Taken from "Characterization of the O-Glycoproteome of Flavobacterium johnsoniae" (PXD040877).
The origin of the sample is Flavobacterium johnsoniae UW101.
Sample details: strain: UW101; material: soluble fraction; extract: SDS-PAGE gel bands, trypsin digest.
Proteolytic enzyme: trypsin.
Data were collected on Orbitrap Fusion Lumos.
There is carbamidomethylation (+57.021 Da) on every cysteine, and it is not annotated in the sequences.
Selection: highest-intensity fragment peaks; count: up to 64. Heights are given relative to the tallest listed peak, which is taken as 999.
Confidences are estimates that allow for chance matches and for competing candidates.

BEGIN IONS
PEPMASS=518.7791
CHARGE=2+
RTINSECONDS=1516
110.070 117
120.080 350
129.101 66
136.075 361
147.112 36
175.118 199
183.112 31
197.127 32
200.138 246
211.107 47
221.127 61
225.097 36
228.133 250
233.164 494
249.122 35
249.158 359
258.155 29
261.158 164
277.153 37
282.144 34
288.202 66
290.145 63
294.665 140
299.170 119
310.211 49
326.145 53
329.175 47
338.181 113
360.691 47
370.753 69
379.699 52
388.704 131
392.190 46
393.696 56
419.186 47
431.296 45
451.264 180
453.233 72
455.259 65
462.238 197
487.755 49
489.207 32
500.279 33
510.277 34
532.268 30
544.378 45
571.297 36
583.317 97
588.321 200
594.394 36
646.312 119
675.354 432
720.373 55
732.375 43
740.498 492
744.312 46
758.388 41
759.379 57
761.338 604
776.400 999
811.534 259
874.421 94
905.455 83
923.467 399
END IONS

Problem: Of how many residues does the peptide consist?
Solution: 8 residues.

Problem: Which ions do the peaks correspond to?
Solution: 175.118 y1 | 288.202 y2 | 451.264 y3 | 588.321 y4 | 294.665 y4++ | 675.354 y5 | 338.181 y5++ | 776.400 y6 | 388.704 y6++ | 923.467 y7 | 462.238 y7++ | 261.158 b2 | 571.297 y4-NH3 | 329.175 y5-H2O++ | 758.388 y6-H2O | 759.379 y6-NH3 | 379.699 y6-H2O++ | 905.455 y7-H2O | 453.233 y7-H2O++ | 233.164 a2 | 221.127 internal FT-CO | 225.097 internal SH | 249.122 internal FT | 326.145 internal TSH | 489.207 internal TSHY | 110.070 imm H | 120.080 imm F | 136.075 imm Y

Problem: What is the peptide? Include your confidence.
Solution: IFTSHYLR
Probability correct: 0.99
Lower-ranked matches: none
Probable co-eluting peptide: YIDNIEDR, 2+, precursor 519.24. Ions: 277.153 b2 | 290.145 y2 | 419.186 y3 | 532.268 y4 | 646.312 y5 | 761.338 y6 | 874.421 y7